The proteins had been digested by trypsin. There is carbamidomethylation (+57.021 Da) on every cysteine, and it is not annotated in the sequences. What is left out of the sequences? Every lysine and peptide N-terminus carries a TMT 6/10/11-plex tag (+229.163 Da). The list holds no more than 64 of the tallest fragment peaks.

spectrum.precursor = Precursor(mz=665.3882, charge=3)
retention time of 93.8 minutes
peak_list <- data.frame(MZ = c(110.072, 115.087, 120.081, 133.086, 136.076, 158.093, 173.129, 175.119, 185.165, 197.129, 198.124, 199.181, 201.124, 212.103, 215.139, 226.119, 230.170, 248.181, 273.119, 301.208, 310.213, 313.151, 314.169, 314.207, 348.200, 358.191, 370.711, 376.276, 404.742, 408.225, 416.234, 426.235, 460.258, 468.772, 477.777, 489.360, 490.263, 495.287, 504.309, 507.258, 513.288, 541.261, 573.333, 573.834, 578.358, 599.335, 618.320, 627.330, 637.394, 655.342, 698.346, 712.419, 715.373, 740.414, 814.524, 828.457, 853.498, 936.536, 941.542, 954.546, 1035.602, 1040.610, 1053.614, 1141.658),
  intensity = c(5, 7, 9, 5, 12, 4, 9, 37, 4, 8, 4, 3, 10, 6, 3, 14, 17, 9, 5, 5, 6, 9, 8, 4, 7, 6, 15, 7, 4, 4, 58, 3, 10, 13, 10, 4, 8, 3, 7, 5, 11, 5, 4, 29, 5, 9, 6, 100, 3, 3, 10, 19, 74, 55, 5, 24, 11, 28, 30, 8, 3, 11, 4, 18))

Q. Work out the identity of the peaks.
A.
175.12	y1
490.26	y4
618.32	y5
715.37	y6
358.19	y6(2+)
828.46	y7
941.54	y8
1040.61	y9
1141.66	y10
301.21	b1
416.23	b2
513.29	b3
627.33	b4
740.41	b5
853.50	b6
954.55	b7
1053.61	b8
158.09	y1-17
273.12	y2-17
698.35	y6-17
936.54	b7-18
1035.60	b8-18
599.34	a4
712.42	a5
173.13	int(TV-28)
197.13	int(LT-18)
198.12	int(PQ-28)
201.12	int(TV)
212.10	int(PN)
215.14	int(LT)
226.12	int(PQ)
313.15	int(PQS)
314.21	int(LTV)
426.24	int(LPQS)
541.26	int(PQSLD)
230.17	intact tag

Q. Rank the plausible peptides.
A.
1) ADPNLLTVILPQSLDR, 99%

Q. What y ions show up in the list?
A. y1, y4, y5, y6, y7, y8, y9 and y10.

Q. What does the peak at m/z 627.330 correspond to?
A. m/z 627.330 is assigned as b4, that is, the first 4 residues (ADPN), charge 1+.